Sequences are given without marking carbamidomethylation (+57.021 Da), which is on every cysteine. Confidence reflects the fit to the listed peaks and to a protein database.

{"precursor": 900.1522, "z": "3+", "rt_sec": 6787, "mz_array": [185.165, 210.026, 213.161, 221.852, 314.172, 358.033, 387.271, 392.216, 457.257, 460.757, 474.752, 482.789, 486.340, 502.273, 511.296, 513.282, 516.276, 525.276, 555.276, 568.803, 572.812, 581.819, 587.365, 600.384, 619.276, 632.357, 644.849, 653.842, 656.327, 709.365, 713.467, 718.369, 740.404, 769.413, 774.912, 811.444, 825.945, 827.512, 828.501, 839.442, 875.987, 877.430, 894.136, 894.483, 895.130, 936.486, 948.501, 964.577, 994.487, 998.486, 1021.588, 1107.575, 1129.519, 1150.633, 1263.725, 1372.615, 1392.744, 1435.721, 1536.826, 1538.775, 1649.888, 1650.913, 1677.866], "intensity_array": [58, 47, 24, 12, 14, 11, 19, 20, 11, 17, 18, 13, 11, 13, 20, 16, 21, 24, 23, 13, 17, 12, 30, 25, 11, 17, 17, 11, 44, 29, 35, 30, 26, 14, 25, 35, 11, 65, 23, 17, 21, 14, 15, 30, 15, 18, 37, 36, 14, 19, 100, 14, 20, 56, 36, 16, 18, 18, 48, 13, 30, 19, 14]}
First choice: AAVDRLNAHTLGSELEGHNLNVVIR
Probability: 0.99
Modifications: none
Formula: C115H192N38O37
Calculated monoisotopic mass: 2697.4311 Da
Intensity explained: 70%
Backbone bonds with an ion: 16 of 24
Organism: Leishmania tarentolae
Precursor neutral mass: 2697.435 Da
Residues whose order the peaks leave open: A1-R5, L6-N7, G12-S13, V23-R25
Assigned peaks:
  185.165 VI-CO internal
  213.161 VI internal
  387.271 y3
  474.752 b9²⁺
  482.789 y8²⁺
  486.340 y4
  511.296 y9²⁺
  513.282 b5
  516.276 b10-H2O²⁺
  525.276 b10²⁺
  572.812 b11-H2O²⁺
  581.819 b11²⁺
  600.384 y5
  632.357 y11²⁺
  644.849 b13-H2O²⁺
  653.842 b13²⁺
  709.365 b14-H2O²⁺
  713.467 y6
  718.369 b14²⁺
  740.404 b7
  774.912 b15²⁺
  811.444 b8
  827.512 y7
  839.442 b16²⁺
  875.987 y16²⁺
  894.136 precursor-H2O³⁺
  894.483 precursor-NH3³⁺
  936.486 b18²⁺
  948.501 b9
  964.577 y8
  1021.588 y9
  1150.633 y10
  1263.725 y11
  1392.744 y12
  1435.721 b14
  1536.826 y14
  1649.888 y15
  1677.866 b16

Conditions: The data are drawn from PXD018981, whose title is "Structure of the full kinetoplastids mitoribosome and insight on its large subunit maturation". The study's record names Leishmania tarentolae and Trypanosoma cruzi cruzi. Proteolysis was carried out with trypsin. The peptide ions were fragmented by HCD; the mass spectrometer was Q Exactive.